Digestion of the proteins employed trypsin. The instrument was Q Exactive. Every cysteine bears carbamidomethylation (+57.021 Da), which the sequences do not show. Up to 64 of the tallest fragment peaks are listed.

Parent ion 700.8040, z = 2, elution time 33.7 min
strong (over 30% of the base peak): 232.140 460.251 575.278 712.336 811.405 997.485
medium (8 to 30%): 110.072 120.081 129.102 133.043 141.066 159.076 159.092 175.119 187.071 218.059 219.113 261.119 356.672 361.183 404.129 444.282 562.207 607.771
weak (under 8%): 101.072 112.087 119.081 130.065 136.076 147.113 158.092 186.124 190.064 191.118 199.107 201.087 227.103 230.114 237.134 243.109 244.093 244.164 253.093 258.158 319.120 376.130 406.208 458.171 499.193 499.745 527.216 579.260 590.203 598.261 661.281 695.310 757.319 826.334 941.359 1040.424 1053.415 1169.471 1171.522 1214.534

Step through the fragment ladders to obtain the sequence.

With a charge of 2+, the precursor at m/z 700.8040 amounts to 1399.593 Da as a neutral molecule.

y series | from C-terminus | start H2O + H+ (19.018):
y1 175.119: +156.101 = R
y2 232.140: +57.021 = G
y3 361.183: +129.043 = E
y4 460.251: +99.068 = V
y5 575.278: +115.027 = D
y6 712.336: +137.058 = H
y7 811.405: +99.069 = V
y8 997.485: +186.080 = W
y10 1214.534: +217.049 = tentatively C(+57.02) + G, order unknown
The whole peptide (MH+) lies 186.07 above the last y ion, matching tentatively W, or A + D, or E + G, order unknown

b-ion series, N-terminus onward, starting at 1.007 (a proton):
b 187.071: +186.064 = tentatively W, or A + D, or E + G, order unknown
b 244.093: +57.022 = G
b 590.203: +346.110 = tentatively C(+57.02) + W, order unknown
b 826.334: +236.131 = tentatively H + V, order unknown
b 941.359: +115.025 = D
b 1040.424: +99.065 = V
b 1169.471: +129.047 = E
From the final b ion to the whole peptide (MH+ minus water): 213.12 = tentatively G + R, or N + V, order unknown

From b 244.093, y 997.485 and the neutral mass: 160.03 = C(+57.02)

Reading, N- to C-terminus: <gap 186.064>GCWVHDVEGR (unresolved stretches are given as masses).

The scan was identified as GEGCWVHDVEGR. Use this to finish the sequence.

186.064 = GE (calculated 186.064)
Peptide mass: 1399.594 Da (calculated).

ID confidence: confident
Ion assignments:
  110.072 Imm-H
  112.087 Imm-R-NH3
  133.043 Imm-C(cam)
  158.092 y(1)-NH3
  159.076 a(2)
  159.092 Imm-W
  175.119 y(1)
  187.071 b(2)
  190.064 int(GC-CO)
  218.059 int(GC)
  232.140 y(2)
  237.134 int(VH)
  244.093 b(3)
  253.093 int(HD)
  356.672 y(6)++
  361.183 y(3)
  406.208 y(7)++
  460.251 y(4)
  562.207 a(5)
  575.278 y(5)
  579.260 y(9)++
  590.203 b(5)
  607.771 y(10)++
  695.310 y(6)-NH3
  712.336 y(6)
  811.405 y(7)
  826.334 b(7)
  941.359 b(8)
  997.485 y(8)
  1040.424 b(9)
  1169.471 b(10)
  1214.534 y(10)